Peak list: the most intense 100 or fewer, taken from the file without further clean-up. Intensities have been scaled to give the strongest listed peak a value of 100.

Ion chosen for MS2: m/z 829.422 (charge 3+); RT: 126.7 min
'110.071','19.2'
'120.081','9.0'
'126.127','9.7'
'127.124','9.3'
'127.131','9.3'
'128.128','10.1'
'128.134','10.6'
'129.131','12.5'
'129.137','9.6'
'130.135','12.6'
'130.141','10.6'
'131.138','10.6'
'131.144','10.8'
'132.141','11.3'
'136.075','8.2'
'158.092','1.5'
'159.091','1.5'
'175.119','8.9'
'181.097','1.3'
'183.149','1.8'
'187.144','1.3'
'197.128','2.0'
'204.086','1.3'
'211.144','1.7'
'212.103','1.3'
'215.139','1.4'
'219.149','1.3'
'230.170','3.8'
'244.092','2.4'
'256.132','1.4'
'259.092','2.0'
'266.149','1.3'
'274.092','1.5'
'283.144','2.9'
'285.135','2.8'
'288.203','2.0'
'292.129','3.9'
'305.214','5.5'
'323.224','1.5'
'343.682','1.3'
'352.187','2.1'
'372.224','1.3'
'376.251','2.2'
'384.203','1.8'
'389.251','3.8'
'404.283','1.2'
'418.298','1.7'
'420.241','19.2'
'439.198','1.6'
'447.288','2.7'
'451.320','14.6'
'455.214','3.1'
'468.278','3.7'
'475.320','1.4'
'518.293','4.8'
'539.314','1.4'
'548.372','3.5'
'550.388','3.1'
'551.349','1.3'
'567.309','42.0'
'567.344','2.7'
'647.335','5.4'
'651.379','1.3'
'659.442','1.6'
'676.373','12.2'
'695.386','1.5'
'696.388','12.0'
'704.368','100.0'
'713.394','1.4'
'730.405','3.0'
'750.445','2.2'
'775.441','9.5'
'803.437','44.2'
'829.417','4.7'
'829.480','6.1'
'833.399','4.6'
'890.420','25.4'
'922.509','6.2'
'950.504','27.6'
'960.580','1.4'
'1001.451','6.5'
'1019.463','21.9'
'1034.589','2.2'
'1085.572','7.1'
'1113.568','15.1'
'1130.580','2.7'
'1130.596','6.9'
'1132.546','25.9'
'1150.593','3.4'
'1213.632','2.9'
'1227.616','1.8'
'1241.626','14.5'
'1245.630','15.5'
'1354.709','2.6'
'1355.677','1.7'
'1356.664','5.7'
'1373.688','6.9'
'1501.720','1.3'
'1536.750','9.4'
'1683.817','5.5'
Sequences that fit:
  [+304.2071]-N[+0.9840]FHVFYQLLEGGEEETLR	99%
Modifications: a TMTpro tag on the N-terminus and deamidation on N1 | Calculated monoisotopic mass: 2485.2450 Da | Matched intensity: 85% | From protein: Unconventional myosin-Ic (Myo1c, Q9WTI7) | Location: 236-253 | Taxon: Mus musculus | Order not fixed by the main ion series: G12-E13
Explained peaks: 175.119 y1, 288.203 y2, 389.251 y3, 518.293 y4, 647.335 y5, 833.399 y7, 890.420 y8, 1019.463 y9, 1132.546 y10, 1245.630 y11, 1373.688 y12, 1536.750 y13, 1683.817 y14, 420.241 b1, 567.309 b2, 704.368 b3, 803.437 b4, 950.504 b5, 1113.568 b6, 1241.626 b7, 1354.709 b8, 158.092 y1-NH3, 372.224 y3-NH3, 1001.451 y9-H2O, 1227.616 y11-H2O, 1355.677 y12-H2O, 1356.664 y12-NH3, 343.682 b3-H2O(2+), 539.314 a2, 676.373 a3, 775.441 a4, 922.509 a5, 1085.572 a6, 1213.632 a7, 829.417 p(3+), 187.144 internal TL-CO, 197.128 internal TL-H2O, 215.139 internal TL, 244.092 internal EGG, 259.092 internal EE, 285.135 internal FH, 292.129 internal YQ, 384.203 internal FHV, 439.198 internal FYQ, 110.071 immonium H, 120.081 immonium F, 136.075 immonium Y, 305.214 cleaved tag, 126.127 reporter ion, 127.124 reporter ion, 127.131 reporter ion, 128.128 reporter ion, 128.134 reporter ion, 129.131 reporter ion, 129.137 reporter ion, 130.135 reporter ion, 130.141 reporter ion, 131.138 reporter ion, 131.144 reporter ion, 132.141 reporter ion

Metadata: The specimen is from Mus musculus. Experimental condition: material: chondrocytes; extract: total protein (unenriched); fraction: 07. The digesting enzyme was trypsin. Instrument used: Orbitrap Fusion Lumos.